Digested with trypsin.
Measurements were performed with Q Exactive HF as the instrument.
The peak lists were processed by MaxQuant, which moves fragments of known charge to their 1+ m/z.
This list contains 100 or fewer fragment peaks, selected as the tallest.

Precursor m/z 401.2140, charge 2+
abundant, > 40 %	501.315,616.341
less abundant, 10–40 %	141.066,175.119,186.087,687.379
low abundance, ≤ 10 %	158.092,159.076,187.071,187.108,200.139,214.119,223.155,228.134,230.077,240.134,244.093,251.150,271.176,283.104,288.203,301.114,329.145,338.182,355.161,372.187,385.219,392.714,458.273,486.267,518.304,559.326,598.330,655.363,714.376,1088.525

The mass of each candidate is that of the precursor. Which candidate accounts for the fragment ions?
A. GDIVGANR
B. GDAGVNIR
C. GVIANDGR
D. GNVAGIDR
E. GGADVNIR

Result: E, GGADVNIR. b and y ions with a match: 1 for A, 5 for B, 1 for C, 1 for D and 7 for E.

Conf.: 99%
Peak assignments: [(616.341, "y5"), (501.315, "y4"), (687.379, "y6"), (175.119, "y1"), (186.087, "b3"), (288.203, "y2"), (301.114, "b4"), (385.219, "y3-NH3"), (187.071, "AD internal"), (329.145, "DVN internal"), (159.076, "AD-CO internal"), (200.139, "NI-CO internal"), (244.093, "GAD internal"), (271.176, "y2-NH3"), (158.092, "a3"), (598.330, "y5-H2O"), (228.134, "NI internal"), (214.119, "VN internal"), (283.104, "b4-H2O")]